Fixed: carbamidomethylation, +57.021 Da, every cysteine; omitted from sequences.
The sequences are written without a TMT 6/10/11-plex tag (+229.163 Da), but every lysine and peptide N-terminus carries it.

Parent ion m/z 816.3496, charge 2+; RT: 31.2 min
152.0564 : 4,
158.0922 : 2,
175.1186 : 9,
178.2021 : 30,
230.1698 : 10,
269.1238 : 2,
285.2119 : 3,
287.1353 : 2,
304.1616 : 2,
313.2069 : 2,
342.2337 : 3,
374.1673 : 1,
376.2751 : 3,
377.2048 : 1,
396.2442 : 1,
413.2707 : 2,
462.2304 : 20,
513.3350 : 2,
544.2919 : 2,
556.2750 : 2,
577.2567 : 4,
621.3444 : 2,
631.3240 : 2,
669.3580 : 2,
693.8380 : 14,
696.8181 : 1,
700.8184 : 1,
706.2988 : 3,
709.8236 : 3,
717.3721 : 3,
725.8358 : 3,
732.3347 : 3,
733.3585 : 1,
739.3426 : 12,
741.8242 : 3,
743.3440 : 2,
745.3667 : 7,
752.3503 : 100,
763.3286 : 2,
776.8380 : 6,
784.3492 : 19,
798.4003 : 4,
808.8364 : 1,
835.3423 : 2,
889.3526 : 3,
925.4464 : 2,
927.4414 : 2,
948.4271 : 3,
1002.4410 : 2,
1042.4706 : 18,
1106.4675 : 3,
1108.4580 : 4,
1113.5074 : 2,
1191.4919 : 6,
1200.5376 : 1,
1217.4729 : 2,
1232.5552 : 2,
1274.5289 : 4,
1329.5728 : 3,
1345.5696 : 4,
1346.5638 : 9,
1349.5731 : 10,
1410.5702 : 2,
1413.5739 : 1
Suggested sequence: M(+15.99)M(+15.99)CLEEDASER - strong
Mods: oxidation on M1 and oxidation on M2
Chemical formula: C60[13C]4H107N16[15N]O26S3
Monoisotopic mass: 1630.6840 Da
Precursor mass error: +0.4 ppm
Share of listed intensity explained: 24%
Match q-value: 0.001
Organism: Mus musculus
Precursor neutral mass: 1630.685 Da
Peak assignments:
y1	175.1186
y2	304.1616
y4	462.2304
y5	577.2567
y6	706.2988
y7	835.3423
y8	948.4271
y9	1108.4580
b1	377.2048
y1-NH3	158.0922
y2-NH3	287.1353
y3-NH3	374.1673
y10-CH4SO	1191.4919
b4-CH4SO	733.3585
b7-CH4SO	1106.4675
precursor-CH4SO++	784.3492
whole tag	230.1698

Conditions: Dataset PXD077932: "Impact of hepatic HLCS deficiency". Species sampled: Mus musculus. Sample details: run type: fraction series; material: liver; genotype: Hlcs floxed; time: 24 h fasted; tmt mix: eGFP-injected control and iCre-injected Hlcs liver knockout; fraction: 19. Protein cleavage by trypsin. The fragmentation method was HCD, and the measurements were made on Orbitrap Fusion Lumos.